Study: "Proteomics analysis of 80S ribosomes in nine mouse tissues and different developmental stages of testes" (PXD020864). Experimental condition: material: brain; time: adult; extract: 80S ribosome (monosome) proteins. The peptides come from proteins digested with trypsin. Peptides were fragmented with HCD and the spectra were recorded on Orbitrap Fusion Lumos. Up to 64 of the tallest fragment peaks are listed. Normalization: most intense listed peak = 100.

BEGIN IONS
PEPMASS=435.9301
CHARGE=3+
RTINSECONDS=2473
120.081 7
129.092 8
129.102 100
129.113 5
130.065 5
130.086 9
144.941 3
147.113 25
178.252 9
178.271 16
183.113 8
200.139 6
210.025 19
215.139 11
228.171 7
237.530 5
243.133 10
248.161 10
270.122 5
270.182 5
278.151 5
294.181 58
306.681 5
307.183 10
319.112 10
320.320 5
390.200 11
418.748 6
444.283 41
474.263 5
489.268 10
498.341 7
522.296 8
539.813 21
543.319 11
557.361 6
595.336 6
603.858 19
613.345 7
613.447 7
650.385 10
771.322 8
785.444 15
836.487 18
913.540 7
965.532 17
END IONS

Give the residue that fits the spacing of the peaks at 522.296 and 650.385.
The interval measures 128.089 and matches lysine (K), residue mass 128.095.

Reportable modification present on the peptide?
No, there is none to report.

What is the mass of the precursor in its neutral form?
It comes to 1304.768 Da, via (m/z − 1.00728) × 3.

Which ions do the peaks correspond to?
imm F = 120.081, y1-H2O = 129.102, y1-NH3 = 130.086, y1 = 147.113, b2 = 228.171, y2 = 294.181, y7²⁺ = 418.748, y8-H2O²⁺ = 474.263, y4 = 522.296, y9²⁺ = 539.813, y10²⁺ = 603.858, y5 = 650.385, y7 = 836.487, y8 = 965.532

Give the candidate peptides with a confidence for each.
#1 VKIESVKLDFK (very strong, 99%)